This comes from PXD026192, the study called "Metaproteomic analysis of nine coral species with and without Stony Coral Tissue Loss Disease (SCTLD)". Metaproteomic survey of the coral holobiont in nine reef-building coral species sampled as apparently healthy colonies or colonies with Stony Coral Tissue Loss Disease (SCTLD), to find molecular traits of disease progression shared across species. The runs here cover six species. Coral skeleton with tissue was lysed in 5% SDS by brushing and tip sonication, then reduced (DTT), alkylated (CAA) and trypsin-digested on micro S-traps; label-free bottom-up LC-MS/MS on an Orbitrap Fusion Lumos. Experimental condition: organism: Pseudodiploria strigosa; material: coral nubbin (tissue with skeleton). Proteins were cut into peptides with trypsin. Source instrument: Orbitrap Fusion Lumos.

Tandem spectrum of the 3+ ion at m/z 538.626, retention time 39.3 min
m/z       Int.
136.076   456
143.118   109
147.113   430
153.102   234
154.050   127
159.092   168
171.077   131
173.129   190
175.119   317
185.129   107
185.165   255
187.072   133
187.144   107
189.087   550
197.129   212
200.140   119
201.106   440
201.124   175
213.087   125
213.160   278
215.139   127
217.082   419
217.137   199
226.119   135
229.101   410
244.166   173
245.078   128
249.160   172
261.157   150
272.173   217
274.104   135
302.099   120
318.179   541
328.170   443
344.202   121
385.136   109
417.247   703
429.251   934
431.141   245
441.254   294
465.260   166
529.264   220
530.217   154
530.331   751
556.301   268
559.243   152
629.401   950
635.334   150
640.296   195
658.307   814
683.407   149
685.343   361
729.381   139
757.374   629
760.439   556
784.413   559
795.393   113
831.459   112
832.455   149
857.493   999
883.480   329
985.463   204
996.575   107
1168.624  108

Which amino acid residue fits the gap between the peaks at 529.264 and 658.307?
The two peaks differ by 129.043; this matches glutamate (E), residue mass 129.043.

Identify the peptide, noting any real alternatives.
  VKDADEVPMVLVGNK (99%)

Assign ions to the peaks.
y1 147.113 | y2 261.157 | y3 318.179 | y4 417.247 | y5 530.331 | y6 629.401 | y7 760.439 | y8 857.493 | y8++ 429.251 | b5 529.264 | b6 658.307 | b7 757.374 | b9 985.463 | y13-NH3++ 685.343 | b6-H2O 640.296 | a7 729.381 | int VL-CO 185.165 | int DA 187.072 | int VP 197.129 | int PM-CO 201.106 | int VL 213.160 | int DE-CO 217.082 | int PM 229.101 | int DE 245.078 | int DAD 302.099 | int VPM 328.170 | int MVL 344.202 | int DADE 431.141 | int PMVL 441.254

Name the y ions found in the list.
y1, y2, y3, y4, y5, y6, y7 and y8.